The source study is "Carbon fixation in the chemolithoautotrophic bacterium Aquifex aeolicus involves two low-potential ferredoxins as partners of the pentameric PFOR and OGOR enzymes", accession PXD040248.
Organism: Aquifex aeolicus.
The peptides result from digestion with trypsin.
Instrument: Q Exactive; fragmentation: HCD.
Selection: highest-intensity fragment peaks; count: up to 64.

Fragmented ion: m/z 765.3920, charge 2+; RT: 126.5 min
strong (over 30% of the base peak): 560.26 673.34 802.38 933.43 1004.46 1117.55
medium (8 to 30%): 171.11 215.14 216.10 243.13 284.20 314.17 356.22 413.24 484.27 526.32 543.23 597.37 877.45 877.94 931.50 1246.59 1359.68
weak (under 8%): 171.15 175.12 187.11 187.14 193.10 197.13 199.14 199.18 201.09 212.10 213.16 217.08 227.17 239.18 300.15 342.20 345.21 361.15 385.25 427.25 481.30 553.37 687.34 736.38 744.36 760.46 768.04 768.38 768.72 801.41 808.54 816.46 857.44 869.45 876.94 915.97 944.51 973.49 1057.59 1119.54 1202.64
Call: AVLELAMEIPNC(+71.04)R
Est. probability: 0.70
Next best: anything else (confidence 0.30)
Ions assigned: b2 = 171.11, y1 = 175.12, internal-PN = 212.10, internal-VL = 213.16, internal-LE-CO = 215.14, internal-LE = 243.13, b3 = 284.20, internal-ELA = 314.17, internal-VLE = 342.20, internal-LEL = 356.22, a4 = 385.25, b4 = 413.24, internal-LELA = 427.25, b5 = 526.32, y4-NH3 = 543.23, y4 = 560.26, b6 = 597.37, y5 = 673.34, y6 = 802.38, b8 = 857.44, y7 = 933.43, y8 = 1004.46, y9 = 1117.55, y10 = 1246.59, y11 = 1359.68